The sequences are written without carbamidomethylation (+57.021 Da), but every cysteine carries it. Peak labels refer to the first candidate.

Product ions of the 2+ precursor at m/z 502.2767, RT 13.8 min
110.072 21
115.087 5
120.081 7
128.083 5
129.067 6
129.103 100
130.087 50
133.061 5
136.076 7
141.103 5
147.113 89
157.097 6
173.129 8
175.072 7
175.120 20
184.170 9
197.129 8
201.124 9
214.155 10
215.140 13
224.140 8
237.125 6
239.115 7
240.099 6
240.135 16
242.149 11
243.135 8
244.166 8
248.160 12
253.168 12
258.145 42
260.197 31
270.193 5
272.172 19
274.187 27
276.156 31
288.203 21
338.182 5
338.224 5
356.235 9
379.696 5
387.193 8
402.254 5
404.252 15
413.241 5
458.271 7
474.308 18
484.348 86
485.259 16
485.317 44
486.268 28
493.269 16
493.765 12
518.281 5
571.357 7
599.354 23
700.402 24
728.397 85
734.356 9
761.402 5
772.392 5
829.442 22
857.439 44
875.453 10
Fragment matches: 129.103 y(1)-18, 130.087 y(1)-17, 147.113 y(1), 173.129 a(2), 201.124 b(2), 258.145 y(2)-18, 276.156 y(2), 458.271 a(4), 486.268 b(4), 493.269 parent-18^2, 493.765 parent-17^2, 518.281 y(4), 571.357 a(5), 599.354 b(5), 700.402 a(6), 728.397 b(6), 829.442 a(7), 857.439 b(7)
Ranking:
  LSERLEEK, probability 90%
Modifications: none; Formula: C42H74N12O16; Intensity explained: 51%; Species: Homo sapiens; Stretches of unproven order: L1-S2, E3-R4

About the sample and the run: Taxonomy: Homo sapiens. Digested with trypsin. Instrument and fragmentation method: Q Exactive, HCD.